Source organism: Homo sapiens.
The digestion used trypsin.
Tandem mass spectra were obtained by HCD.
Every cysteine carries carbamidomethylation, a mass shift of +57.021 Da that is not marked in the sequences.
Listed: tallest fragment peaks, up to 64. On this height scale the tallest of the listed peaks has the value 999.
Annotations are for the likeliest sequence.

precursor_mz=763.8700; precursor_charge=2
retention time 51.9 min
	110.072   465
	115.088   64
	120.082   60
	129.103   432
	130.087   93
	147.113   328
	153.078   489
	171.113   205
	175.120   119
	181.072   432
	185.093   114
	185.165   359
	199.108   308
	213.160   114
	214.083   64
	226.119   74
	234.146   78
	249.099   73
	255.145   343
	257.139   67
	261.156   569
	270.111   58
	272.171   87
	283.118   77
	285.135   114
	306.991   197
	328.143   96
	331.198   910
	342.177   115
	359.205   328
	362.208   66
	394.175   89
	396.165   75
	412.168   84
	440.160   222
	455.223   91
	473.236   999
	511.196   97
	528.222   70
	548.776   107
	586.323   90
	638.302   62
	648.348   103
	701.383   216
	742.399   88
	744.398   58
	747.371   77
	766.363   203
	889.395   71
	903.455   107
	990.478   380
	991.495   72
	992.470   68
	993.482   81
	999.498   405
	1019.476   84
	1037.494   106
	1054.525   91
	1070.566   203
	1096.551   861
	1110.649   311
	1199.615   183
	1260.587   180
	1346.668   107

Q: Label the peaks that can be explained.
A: 147.113: y1, 261.156: y2, 473.236: y4, 586.323: y5, 1070.566: y10, 1199.615: y11, 1346.668: y12, 181.072: b1, 328.143: b2, 528.222: b4, 1054.525: b9, 129.103: y1-H2O, 130.087: y1-NH3, 455.223: y4-H2O, 1037.494: b9-NH3, 153.078: a1, 110.072: H immonium, 120.082: F immonium

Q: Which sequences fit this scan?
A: [Carbamyl]-HFEANNGKLPDNK
Certainty: high, 99%

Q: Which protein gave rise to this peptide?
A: Leucine--tRNA ligase, cytoplasmic (LARS1, Q9P2J5), residues 958 to 970.

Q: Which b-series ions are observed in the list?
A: b1, b2, b4 and b9.

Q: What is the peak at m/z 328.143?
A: The ion observed at m/z 328.143 is b2. It represents the first 2 residues (HF), charge 1+.

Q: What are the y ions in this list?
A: y1, y2, y4, y5, y10, y11 and y12.